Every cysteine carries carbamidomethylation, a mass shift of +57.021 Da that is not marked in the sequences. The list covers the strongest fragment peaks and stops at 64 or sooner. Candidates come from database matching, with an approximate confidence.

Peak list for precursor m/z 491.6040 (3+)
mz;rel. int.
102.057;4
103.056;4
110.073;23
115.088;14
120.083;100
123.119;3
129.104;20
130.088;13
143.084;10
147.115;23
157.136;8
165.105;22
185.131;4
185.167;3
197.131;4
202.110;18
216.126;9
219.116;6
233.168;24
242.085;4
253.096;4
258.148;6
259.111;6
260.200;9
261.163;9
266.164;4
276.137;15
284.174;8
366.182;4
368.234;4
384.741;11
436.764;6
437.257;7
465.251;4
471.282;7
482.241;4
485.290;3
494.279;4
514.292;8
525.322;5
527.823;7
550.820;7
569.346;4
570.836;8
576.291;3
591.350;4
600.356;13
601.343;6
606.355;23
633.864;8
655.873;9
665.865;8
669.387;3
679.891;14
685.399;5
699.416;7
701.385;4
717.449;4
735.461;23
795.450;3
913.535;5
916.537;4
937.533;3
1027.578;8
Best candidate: AAEM[Oxidation]LGRPLEELK - 0.99
PTMs: oxidation on M4
Chemical formula: C63H109N17O21S
Calculated mass: 1471.7705 Da
Bond coverage: 7 of 12
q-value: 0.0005
Fragment assignments: y1 147.115, y2 260.200, y8++ 471.282, y9++ 527.823, y10++ 601.343, y11++ 665.865, y12++ 701.385, b2 143.084, y1-H2O 129.104, y1-NH3 130.088, y10-CH4SO++ 569.346, y11-CH4SO++ 633.864, y12-CH4SO++ 669.387, a2 115.088, Imm-E 102.057

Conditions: Sample details: material: bacterial cells; medium: meat simulation medium; time: exponential growth phase. Digestion: trypsin. Setup: Q Exactive HF-X, HCD.